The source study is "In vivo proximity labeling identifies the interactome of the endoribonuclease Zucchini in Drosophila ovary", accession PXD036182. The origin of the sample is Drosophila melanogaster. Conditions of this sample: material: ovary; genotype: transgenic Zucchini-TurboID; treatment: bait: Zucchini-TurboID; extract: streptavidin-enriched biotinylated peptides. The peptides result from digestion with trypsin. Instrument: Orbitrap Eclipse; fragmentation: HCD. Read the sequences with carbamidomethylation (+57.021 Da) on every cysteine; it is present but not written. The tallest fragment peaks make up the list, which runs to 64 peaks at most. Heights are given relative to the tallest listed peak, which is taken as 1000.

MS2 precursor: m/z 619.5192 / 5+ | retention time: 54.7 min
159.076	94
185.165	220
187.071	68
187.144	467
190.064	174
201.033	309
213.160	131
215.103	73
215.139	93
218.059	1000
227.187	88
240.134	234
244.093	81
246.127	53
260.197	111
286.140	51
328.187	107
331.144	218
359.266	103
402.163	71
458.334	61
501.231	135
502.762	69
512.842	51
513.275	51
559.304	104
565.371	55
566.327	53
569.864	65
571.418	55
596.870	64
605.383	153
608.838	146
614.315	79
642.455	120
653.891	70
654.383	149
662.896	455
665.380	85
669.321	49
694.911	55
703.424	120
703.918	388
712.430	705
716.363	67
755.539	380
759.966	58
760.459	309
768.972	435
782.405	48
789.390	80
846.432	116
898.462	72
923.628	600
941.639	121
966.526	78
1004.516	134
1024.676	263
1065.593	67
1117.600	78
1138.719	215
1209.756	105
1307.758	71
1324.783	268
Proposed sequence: TIDAGVCNYSRDLDALIVISKFEHTQK - 0.90
Modified residues: only the fixed ones; Formula: C135H217N37O44S; Precursor error: -0.2 ppm; Intensity explained: 14%
Fragment ions: a2 187.144, b2 215.139, y8²⁺ 502.762, y4 513.275, y9²⁺ 559.304, y10²⁺ 608.838, y11²⁺ 665.380, y6 789.390, y21³⁺ 846.432, y23³⁺ 898.462, y8 1004.516, y9 1117.600